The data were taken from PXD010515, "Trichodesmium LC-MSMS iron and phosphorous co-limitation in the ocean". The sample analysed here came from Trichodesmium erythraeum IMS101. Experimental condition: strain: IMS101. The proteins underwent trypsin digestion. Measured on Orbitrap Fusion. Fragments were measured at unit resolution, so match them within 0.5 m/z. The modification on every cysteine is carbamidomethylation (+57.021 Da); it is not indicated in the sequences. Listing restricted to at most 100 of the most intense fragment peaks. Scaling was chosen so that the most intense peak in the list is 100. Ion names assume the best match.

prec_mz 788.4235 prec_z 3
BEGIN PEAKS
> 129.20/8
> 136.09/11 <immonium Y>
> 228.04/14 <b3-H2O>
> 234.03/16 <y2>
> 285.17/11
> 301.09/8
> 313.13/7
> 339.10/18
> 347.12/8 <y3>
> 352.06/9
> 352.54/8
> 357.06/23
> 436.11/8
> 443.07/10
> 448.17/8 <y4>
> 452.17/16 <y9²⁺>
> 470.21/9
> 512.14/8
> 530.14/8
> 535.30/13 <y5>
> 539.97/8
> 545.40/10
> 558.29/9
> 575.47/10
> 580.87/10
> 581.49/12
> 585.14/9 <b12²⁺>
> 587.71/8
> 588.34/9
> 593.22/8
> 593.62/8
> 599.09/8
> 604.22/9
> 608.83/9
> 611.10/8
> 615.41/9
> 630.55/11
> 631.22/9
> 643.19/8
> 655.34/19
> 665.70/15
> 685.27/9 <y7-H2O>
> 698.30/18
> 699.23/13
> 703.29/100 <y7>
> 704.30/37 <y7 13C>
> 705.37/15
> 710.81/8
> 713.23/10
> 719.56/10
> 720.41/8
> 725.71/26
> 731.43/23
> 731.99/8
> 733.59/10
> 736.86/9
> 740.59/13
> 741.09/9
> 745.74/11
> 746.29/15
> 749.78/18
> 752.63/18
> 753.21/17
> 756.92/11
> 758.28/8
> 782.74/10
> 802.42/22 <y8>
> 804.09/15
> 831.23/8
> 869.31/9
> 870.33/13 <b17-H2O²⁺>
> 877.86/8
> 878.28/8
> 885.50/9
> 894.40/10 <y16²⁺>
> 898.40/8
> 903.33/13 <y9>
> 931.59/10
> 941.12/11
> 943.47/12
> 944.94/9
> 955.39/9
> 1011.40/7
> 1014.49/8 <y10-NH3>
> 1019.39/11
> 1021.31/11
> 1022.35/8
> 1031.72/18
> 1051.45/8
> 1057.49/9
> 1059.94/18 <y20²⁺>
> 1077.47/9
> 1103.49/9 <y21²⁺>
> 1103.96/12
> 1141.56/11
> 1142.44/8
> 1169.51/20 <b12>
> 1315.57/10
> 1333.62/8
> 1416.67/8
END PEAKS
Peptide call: ASSGSSVVRPQLYQTVPASTISK, probability 0.99
Theoretical neutral mass: 2362.2492 Da
Precursor error: -0.2 ppm
Share of listed intensity explained: 29%
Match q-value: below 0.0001
Neutral mass: 2362.249 Da
Stretches of unproven order: A1-S2, G4-V7, V8-L12, Y13-Q14, P17-A18, S22-K23